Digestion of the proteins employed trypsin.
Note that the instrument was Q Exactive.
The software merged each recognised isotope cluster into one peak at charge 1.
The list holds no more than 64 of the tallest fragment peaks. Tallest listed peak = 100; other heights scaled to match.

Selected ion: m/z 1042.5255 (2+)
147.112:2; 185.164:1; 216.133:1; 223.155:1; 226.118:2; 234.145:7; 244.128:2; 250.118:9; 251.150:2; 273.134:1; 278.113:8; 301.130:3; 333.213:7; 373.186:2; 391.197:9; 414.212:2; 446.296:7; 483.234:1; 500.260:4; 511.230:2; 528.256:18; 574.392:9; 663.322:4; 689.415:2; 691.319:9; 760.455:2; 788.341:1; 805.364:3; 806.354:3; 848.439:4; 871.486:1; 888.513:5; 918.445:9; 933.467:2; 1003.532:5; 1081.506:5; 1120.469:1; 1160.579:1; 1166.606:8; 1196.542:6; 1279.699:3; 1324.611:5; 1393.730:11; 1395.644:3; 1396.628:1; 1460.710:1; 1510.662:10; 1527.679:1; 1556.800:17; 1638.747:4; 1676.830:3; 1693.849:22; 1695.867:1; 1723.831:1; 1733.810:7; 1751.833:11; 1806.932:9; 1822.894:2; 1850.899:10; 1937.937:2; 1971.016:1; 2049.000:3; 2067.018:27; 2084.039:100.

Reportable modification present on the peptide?
None.

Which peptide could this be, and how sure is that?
{"NYLHYNLYDQADKLVSK": "99%"}

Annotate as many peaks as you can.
{"y1": 147.112, "y2-H2O": 216.133, "internal LH-CO": 223.155, "y2": 234.145, "internal DK": 244.128, "a2": 250.118, "internal LH": 251.150, "internal HY-CO": 273.134, "b2": 278.113, "internal HY": 301.130, "y3": 333.213, "b3-H2O": 373.186, "b3": 391.197, "internal YLH": 414.212, "y4": 446.296, "a4": 500.260, "b4-NH3": 511.230, "b4": 528.256, "y5": 574.392, "a5": 663.322, "y6": 689.415, "b5": 691.319, "y7": 760.455, "b6-NH3": 788.341, "b6": 805.364, "y8-NH3": 871.486, "y8": 888.513, "b7": 918.445, "y9": 1003.532, "b8": 1081.506, "y10": 1166.606, "b9": 1196.542, "y11": 1279.699, "b10": 1324.611, "y12": 1393.730, "b11": 1395.644, "b12": 1510.662, "y13": 1556.800, "b13": 1638.747, "y14-NH3": 1676.830, "y14": 1693.849, "a14": 1723.831, "b14-H2O": 1733.810, "b14": 1751.833, "y15": 1806.932, "b15": 1850.899, "b16": 1937.937, "prec": 2084.039}

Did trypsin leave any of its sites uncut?
1, namely after K13.

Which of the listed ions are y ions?
y1, y2, y3, y4, y5, y6, y7, y8, y9, y10, y11, y12, y13, y14 and y15.

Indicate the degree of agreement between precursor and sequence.
Error in ppm: -0.5 (calculated m/z 1042.5260).

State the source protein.
26S proteasome regulatory subunit RPN3 (NEMVEDRAFT_v1g233482, A7SQQ7), residues 219 to 235.